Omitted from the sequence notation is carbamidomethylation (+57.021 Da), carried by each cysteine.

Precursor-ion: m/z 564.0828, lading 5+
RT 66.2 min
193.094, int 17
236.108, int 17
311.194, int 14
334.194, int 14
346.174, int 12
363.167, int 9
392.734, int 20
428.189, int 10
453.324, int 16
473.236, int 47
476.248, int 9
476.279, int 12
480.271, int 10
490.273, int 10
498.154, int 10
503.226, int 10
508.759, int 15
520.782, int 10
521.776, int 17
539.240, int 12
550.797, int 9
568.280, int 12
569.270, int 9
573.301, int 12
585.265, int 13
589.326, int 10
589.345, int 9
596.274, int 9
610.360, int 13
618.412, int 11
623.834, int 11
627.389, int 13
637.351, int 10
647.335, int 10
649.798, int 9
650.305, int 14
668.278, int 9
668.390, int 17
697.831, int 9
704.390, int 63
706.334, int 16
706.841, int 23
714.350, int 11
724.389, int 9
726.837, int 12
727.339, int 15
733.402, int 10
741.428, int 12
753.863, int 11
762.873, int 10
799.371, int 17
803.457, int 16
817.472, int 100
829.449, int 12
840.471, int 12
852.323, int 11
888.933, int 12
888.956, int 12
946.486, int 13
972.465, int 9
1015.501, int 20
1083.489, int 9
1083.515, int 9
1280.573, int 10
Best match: RKPVEGYDISFLITNFHTEQMYK (confidence 0.90)
Theoretical neutral mass: 2815.4003 Da
Error: -8.1 ppm
Matched intensity: 25%
Protein match: Actin-related protein 2/3 complex subunit 4 (ARPC4, P59998)
Protein positions: 106-128
Species: Homo sapiens
Measured neutral mass: 2815.378 Da
Peak assignments: y4 (569.270), y6 (799.371), y8 (1083.489), y10 2+ (649.798), y11 2+ (706.334), y12 2+ (762.873), b5 (610.360), b6 2+ (334.194), b8 2+ (473.236), b10 2+ (573.301), y10-H2O (1280.573), y11-NH3 2+ (697.831), y12-H2O 2+ (753.863), b9-H2O 2+ (520.782), int ITNF (476.248), y10 2+ isotope (650.305), y11 2+ isotope (706.841)

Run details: The sample analysed here came from Homo sapiens. Proteomic and phosphoproteomic profiling of esophagogastric junction adenocarcinoma tumors and paired normal adjacent tissues from patients. The design supports tumor versus normal adjacent tissue comparisons and comparison of proteomic subtypes among tumors. Recorded for this sample: material: esophagogastric junction tissue. The enzyme used for digestion was trypsin. Source instrument: autoflex.